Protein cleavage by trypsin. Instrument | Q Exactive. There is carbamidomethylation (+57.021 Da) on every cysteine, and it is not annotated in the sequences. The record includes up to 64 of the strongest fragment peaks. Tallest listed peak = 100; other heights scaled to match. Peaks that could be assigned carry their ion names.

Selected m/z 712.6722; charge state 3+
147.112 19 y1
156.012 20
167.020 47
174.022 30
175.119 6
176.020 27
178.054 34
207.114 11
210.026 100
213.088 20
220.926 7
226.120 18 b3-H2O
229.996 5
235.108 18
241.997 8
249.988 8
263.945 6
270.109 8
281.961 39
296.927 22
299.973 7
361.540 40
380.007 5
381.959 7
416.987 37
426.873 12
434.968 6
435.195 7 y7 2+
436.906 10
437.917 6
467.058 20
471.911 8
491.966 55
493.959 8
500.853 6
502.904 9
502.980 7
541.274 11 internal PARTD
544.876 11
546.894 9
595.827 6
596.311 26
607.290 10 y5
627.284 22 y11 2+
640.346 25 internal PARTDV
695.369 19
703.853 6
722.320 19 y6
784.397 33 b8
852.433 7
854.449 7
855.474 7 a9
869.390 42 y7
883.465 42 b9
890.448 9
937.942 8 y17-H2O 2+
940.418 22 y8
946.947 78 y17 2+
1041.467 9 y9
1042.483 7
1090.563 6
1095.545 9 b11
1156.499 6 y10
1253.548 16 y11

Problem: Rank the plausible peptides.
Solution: GSVPARTDVPDTAFDDCGKK - secure, 99%

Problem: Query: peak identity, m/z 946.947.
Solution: The peak at m/z 946.947 is the ion y17 2+, which here means the last 17 residues (PARTDVPDTAFDDCGKK), charge 2+.

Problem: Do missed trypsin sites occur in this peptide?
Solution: The peptide has 2, after R6 and K19.

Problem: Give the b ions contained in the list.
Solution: b8, b9 and b11.